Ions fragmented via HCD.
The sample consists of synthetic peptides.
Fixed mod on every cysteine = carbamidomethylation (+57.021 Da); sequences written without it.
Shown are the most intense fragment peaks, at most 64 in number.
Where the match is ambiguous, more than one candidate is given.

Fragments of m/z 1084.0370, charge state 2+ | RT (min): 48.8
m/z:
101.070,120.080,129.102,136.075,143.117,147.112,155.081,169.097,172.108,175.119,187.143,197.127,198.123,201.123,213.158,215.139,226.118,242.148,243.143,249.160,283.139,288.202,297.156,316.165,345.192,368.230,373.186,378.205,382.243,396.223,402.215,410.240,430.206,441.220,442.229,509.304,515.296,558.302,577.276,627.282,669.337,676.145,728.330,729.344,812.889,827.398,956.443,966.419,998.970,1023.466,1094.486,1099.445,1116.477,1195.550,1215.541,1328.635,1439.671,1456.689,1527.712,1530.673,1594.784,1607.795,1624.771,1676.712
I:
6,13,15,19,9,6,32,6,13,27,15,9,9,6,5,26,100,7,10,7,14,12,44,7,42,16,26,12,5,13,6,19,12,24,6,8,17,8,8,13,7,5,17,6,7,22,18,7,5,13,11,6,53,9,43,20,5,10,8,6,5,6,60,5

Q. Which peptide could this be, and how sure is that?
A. GLPGAFPAQLVCEVTGEHER
Match probability: 99%

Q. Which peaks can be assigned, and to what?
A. {"imm Q": 101.070, "imm F": 120.080, "a2": 143.117, "y1": 175.119, "PGA internal": 226.118, "PAQ internal": 297.156, "AFP internal": 316.165, "a5": 368.230, "PGAF internal": 373.186, "b5": 396.223, "PAQL internal": 410.240, "y3": 441.220, "PAQLV internal": 509.304, "y5": 627.282, "PAQLVC internal": 669.337, "y6": 728.330, "y14(2+)": 812.889, "y7": 827.398, "y8": 956.443, "y18(2+)": 998.970, "y9-NH3": 1099.445, "y9": 1116.477, "y10": 1215.541, "y11": 1328.635, "y12": 1456.689, "y13": 1527.712, "y14": 1624.771}

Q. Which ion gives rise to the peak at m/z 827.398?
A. The m/z 827.398 peak is y7, meaning the last 7 residues (VTGEHER), charge 1+.

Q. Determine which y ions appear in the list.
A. y1, y3, y5, y6, y7, y8, y9, y10, y11, y12, y13, y14 and y18.

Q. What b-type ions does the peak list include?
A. b5.